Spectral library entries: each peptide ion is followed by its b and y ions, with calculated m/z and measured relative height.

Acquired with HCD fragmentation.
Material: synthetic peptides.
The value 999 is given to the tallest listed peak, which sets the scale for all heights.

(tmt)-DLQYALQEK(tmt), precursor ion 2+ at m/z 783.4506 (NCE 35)
```
345.197|999 (b(1))
586.340|959 (b(3))
376.276|769 (y(1))
820.440|619 (b(5))
749.403|569 (b(4))
458.281|519 (b(2))
633.377|400 (y(3))
505.318|390 (y(2))
817.498|390 (y(5))
933.524|300 (b(6))
980.561|240 (y(6))
1061.583|140 (b(7))
1190.625|100 (b(8))
1108.620|90 (y(7))
1221.704|80 (y(8))
```

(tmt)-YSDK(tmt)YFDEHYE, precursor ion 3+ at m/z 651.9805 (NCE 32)
```
753.879|999 (b(8)++)
689.358|739 (b(7)++)
822.409|170 (b(9)++)
311.124|90 (y(2))
558.310|80 (b(5)++)
595.292|60 (b(3))
448.183|50 (y(3))
631.845|50 (b(6)++)
476.779|40 (b(4)++)
577.225|30 (y(4))
148.060|20 (y(1))
393.234|20 (b(1))
680.325|20 (y(8)++)
1506.752|20 (b(8))
```

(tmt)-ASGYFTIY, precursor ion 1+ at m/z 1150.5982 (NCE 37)
```
608.324|999 (b(4))
445.261|869 (b(3))
301.207|529 (b(1))
755.393|480 (b(5))
388.239|450 (b(2))
856.440|240 (b(6))
969.524|30 (b(7))
295.165|20 (y(2))
```

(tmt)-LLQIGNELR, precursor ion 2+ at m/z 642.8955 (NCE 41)
```
288.203|999 (y(2))
584.397|999 (b(3))
175.119|919 (y(1))
343.254|819 (b(1))
456.338|569 (b(2))
942.537|380 (y(8))
868.545|230 (b(6))
697.481|220 (b(4))
754.502|220 (b(5))
588.310|200 (y(5))
829.453|190 (y(7))
997.588|190 (b(7))
701.394|180 (y(6))
417.246|60 (y(3))
531.289|40 (y(4))
```

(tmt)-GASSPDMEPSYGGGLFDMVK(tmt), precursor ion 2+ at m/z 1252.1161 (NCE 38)
```
744.373|999 (b(6))
376.276|709 (y(1))
606.385|699 (y(3))
1004.456|609 (b(8))
532.293|519 (b(4))
445.261|360 (b(3))
1499.777|310 (y(12))
358.229|280 (b(2))
875.413|250 (b(7))
475.344|230 (y(2))
1152.628|230 (y(9))
721.412|220 (y(4))
287.192|140 (b(1))
868.480|140 (y(5))
1095.607|100 (y(8))
1038.586|80 (y(7))
1315.692|80 (y(10))
1188.540|70 (b(10))
981.564|50 (y(6))
750.392|30 (y(12)++)
1101.508|30 (b(9))
1351.604|30 (b(11))
1402.724|30 (y(11))
1408.625|30 (b(12))
1522.668|30 (b(14))
```

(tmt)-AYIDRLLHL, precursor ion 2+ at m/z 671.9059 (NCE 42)
```
269.161|999 (y(2))
424.745|513 (b(5)++)
301.207|486 (b(1))
692.382|486 (b(4))
464.271|459 (b(2))
651.430|324 (y(5))
577.355|297 (b(3))
132.102|135 (y(1))
382.245|135 (y(3))
481.287|135 (b(6)++)
606.359|135 (b(8)++)
537.829|108 (b(7)++)
1042.604|108 (y(8))
766.457|81 (y(6))
495.329|54 (y(4))
848.483|54 (b(5))
879.541|54 (y(7))
```

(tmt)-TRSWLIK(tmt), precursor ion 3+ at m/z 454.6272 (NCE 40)
```
376.276|999 (y(1))
489.360|869 (y(2))
244.163|250 (b(2)++)
602.444|230 (y(3))
437.261|160 (b(5)++)
380.719|130 (b(4)++)
287.679|120 (b(3)++)
873.514|120 (b(5))
331.218|80 (b(1))
760.430|80 (b(4))
875.555|80 (y(5))
493.803|60 (b(6)++)
574.351|50 (b(3))
788.523|50 (y(4))
986.598|50 (b(6))
487.319|40 (b(2))
516.332|20 (y(6)++)
```

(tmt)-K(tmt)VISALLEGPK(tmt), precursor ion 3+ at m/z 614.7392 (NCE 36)
```
535.871|999 (b(6)++)
479.328|939 (b(5)++)
530.350|629 (y(3))
592.413|400 (b(7)++)
443.810|380 (b(4)++)
473.328|330 (y(2))
659.393|320 (y(4))
400.294|270 (b(3)++)
656.934|270 (b(8)++)
343.752|220 (b(2)++)
237.168|180 (y(2)++)
376.276|170 (y(1))
772.477|170 (y(5))
685.445|100 (b(9)++)
294.218|80 (b(1)++)
957.650|70 (b(5))
1070.734|70 (b(6))
1043.630|60 (y(8))
885.561|50 (y(6))
265.679|40 (y(3)++)
886.613|40 (b(4))
587.428|30 (b(1))
956.598|30 (y(7))
1183.818|30 (b(7))
686.497|20 (b(2))
799.581|20 (b(3))
1156.714|20 (y(9))
1312.860|20 (b(8))
386.742|10 (y(5)++)
1369.882|10 (b(9))
```